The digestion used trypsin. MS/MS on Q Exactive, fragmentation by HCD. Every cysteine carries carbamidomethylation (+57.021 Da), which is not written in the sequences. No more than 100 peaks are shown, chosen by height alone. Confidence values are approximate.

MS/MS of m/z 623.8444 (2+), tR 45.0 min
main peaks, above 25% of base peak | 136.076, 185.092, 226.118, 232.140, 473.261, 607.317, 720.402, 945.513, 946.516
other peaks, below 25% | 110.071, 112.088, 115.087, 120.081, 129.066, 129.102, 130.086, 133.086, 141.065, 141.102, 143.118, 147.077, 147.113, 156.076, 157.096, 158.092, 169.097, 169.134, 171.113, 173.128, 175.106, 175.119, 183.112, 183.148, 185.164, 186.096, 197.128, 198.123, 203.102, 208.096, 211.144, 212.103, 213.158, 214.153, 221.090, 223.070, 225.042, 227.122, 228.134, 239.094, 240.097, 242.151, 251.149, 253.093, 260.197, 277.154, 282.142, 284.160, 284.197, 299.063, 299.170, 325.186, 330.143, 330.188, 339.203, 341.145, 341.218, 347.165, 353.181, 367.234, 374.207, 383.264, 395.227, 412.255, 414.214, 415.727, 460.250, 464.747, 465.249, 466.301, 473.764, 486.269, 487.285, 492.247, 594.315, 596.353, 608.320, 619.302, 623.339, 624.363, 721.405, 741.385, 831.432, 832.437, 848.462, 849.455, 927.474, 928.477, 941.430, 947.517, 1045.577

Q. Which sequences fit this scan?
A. TTVPQIFIDGR
Estimated confidence: 99%

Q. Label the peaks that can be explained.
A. 112.088 (R-NH3 immonium); 120.081 (F immonium); 158.092 (y1-NH3); 169.134 (internal VP-CO); 175.106 (a2); 175.119 (y1); 185.092 (b2-H2O); 186.096 (b2-H2O isotope); 197.128 (internal VP); 198.123 (internal PQ-CO); 203.102 (b2); 214.153 (internal QI-CO); 226.118 (internal PQ); 227.122 (internal PQ isotope); 232.140 (y2); 242.151 (internal QI); 284.160 (b3-H2O); 325.186 (internal VPQ); 330.143 (y3-NH3); 339.203 (internal PQI); 347.165 (y3); 415.727 (y7-H2O(2+)); 460.250 (y4); 464.747 (y8-NH3(2+)); 465.249 (y8-NH3(2+) isotope); 473.261 (y8(2+)); 473.764 (y8(2+) isotope); 486.269 (internal PQIF); 607.317 (y5); 608.320 (y5 isotope); 720.402 (y6); 721.405 (y6 isotope); 831.432 (y7-NH3); 832.437 (y7-NH3 isotope); 848.462 (y7); 945.513 (y8); 946.516 (y8 isotope); 947.517 (y8 2nd isotope)

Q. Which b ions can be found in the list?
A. b2.

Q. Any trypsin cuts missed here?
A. None were missed.

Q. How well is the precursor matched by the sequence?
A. Error in ppm: +2.0 (calculated m/z 623.8431).

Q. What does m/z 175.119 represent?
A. Ion y1 is the peak at m/z 175.119: the last residue (R), charge 1+.